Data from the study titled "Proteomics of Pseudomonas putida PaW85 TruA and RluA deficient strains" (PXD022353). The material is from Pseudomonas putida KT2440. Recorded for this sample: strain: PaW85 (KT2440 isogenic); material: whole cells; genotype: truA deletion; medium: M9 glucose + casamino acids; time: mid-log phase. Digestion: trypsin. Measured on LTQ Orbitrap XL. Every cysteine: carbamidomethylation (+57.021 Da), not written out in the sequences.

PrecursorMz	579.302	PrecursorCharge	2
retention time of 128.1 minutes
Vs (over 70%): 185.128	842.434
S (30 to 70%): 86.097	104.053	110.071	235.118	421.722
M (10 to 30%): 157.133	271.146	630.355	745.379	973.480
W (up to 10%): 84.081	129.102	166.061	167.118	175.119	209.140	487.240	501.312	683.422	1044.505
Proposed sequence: IAMPDELVNR - firm
Calculated monoisotopic mass: 1156.5910 Da
Backbone bonds with an ion: 7 of 9
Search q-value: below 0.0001
Neutral mass: 1156.589 Da
Peaks accounted for: imm L/I 86.097 | imm M 104.053 | a2 157.133 | b2-H2O 167.118 | y1 175.119 | b2 185.128 | y7++ 421.722 | y8++ 487.240 | y4 501.312 | y5 630.355 | y6 745.379 | y7 842.434 | y8 973.480 | y9 1044.505